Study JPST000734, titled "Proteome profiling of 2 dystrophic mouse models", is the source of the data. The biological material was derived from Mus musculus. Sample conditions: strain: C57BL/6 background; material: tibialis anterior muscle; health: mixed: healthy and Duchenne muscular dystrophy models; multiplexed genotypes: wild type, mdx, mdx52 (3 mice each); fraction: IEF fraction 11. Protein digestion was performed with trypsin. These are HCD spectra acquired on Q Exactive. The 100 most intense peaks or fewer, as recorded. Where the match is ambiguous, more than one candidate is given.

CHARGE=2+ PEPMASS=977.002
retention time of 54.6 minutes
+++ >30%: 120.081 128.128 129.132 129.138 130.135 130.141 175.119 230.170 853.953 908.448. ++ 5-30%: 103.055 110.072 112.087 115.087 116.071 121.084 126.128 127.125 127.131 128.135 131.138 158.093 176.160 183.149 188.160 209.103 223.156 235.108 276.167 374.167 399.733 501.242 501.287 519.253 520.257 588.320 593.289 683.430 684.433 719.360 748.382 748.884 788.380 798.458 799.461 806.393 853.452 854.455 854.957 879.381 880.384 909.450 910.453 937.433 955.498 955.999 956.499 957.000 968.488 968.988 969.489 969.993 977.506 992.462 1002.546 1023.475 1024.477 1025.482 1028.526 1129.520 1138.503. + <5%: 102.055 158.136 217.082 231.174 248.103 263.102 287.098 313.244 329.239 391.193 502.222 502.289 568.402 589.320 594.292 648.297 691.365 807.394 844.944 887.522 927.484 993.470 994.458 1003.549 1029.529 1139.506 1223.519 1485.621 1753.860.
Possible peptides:
#1 [+229.1629]-FPIK[+100.0160]DDFLEQSER	good, 90%
Modifications: a TMT 6/10/11-plex tag on the N-terminus and succinylation on K4 | Protein's organism: Mus musculus | Termini: one end was not made by the enzyme | Residues whose order the peaks leave open: F1-K4, F7-L8, S11-E12
Fragment annotation: reporter = 129.138, tag ion = 230.170, immonium F = 120.081, y1 = 175.119, reporter = 130.141, y7 = 908.448, reporter = 128.128, reporter = 130.135, reporter = 129.132, y7 M+1 = 909.450, reporter = 128.135, reporter = 127.131, reporter = 127.125, y4 = 519.253, p-NH3(2+) M+1 = 968.988, y8 = 1023.475, reporter = 126.128, reporter = 131.138, y8 M+1 = 1024.477, y1-NH3 = 158.093, p-NH3(2+) M+2 = 969.489, b4-NH3 = 798.458, y7 M+2 = 910.453, p-NH3(2+) = 968.488, immonium R-NH3 = 112.087, b4-NH3 M+1 = 799.461, y9 = 1138.503, y4 M+1 = 520.257, immonium F M+1 = 121.084, y4-H2O = 501.242, p-NH3(2+) M+3 = 969.993, y8 M+2 = 1025.482, y3-NH3 = 374.167, y5 = 648.297, y3 = 391.193, y4-NH3 = 502.222, tag ion M+1 = 231.174, immonium E = 102.055, y9 M+1 = 1139.506